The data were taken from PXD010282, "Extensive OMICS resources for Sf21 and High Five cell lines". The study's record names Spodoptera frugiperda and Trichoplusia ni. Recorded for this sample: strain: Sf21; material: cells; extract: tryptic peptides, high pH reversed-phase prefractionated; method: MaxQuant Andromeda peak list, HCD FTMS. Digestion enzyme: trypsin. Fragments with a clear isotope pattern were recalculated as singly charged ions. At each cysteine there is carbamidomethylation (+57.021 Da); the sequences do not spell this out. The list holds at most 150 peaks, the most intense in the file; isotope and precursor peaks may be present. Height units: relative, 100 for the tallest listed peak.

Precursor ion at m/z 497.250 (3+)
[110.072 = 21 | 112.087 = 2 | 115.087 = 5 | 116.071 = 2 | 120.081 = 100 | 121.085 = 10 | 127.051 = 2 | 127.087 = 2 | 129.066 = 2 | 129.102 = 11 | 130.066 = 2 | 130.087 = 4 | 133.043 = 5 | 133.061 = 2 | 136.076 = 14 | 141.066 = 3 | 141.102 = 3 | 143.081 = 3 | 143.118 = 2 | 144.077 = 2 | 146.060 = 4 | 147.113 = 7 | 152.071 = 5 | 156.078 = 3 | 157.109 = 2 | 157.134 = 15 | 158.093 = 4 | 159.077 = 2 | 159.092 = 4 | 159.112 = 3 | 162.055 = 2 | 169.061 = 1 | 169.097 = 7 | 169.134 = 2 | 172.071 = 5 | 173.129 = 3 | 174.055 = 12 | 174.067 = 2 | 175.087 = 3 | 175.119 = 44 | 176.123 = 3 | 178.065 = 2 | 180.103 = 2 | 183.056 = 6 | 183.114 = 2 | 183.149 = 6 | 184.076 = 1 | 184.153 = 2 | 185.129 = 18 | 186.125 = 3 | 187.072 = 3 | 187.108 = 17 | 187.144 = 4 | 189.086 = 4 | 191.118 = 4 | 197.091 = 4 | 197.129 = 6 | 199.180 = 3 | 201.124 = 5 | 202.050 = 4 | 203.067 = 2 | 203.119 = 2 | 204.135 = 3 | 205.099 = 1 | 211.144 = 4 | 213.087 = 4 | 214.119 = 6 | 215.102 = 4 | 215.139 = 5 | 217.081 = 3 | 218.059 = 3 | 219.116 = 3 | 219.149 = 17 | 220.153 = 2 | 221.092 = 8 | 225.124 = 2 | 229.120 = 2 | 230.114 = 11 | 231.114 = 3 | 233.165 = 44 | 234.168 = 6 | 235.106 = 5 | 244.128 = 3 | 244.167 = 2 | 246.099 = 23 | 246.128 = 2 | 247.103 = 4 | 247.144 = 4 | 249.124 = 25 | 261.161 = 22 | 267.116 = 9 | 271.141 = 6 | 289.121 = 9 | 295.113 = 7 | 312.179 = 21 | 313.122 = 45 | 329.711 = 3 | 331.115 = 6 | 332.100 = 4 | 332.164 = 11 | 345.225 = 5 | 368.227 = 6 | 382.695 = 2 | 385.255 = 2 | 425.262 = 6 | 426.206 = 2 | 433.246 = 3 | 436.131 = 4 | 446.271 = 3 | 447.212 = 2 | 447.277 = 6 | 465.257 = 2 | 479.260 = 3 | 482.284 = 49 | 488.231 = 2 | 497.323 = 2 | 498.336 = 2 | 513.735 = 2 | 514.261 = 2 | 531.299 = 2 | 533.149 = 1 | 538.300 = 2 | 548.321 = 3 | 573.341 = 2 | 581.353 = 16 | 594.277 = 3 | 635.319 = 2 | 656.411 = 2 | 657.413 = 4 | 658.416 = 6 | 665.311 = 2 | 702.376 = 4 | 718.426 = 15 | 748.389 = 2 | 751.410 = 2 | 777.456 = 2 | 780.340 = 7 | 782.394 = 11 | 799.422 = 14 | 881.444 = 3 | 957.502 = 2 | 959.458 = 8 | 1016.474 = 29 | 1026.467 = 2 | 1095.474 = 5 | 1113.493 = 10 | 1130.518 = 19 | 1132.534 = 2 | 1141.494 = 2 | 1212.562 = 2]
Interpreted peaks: 175.119 -> y1 +R | 312.179 -> y2 +H | 425.262 -> y3 +I | 482.284 -> y4 +G | 581.353 -> y5 +V | 799.422 -> y6 +W[Dioxidation] | 959.458 -> y7 +C | 1016.474 -> y8 +G | 1130.518 -> y9 +N | 261.161 -> b2 +IF | 531.299 -> b5 +VNG | 157.109 -> y1-H2O | 158.093 -> y1-NH3 | 465.257 -> y4-NH3 | 782.394 -> y6-NH3 | 1113.493 -> y9-NH3 | 1212.562 -> y10-NH3 | 514.261 -> b5-NH3 | 233.165 -> a2 | 144.077 -> internal NG-CO | 172.071 -> internal NG | 186.125 -> internal VN-CO | 214.119 -> internal VN | 218.059 -> internal GC | 219.149 -> internal FV-CO | 247.144 -> internal FV | 271.141 -> internal VNG | 332.100 -> internal NGC | 436.131 -> internal GCW[Dioxidation] | 110.072 -> H immonium | 112.087 -> R-NH3 immonium | 120.081 -> F immonium | 133.043 -> C(cam) immonium | 159.092 -> W immonium | 121.085 -> F immonium iso1 | 176.123 -> y1 iso1 | 220.153 -> internal FV-CO iso1 | 234.168 -> a2 iso1
Sequence: IFVNGCW[Dioxidation]VGIHR (probable, 90%)
Chemical formula: C67H100N20O17S | Share of listed intensity explained: 48% | Bond coverage: 10 of 11 | Observed mass: 1488.728 Da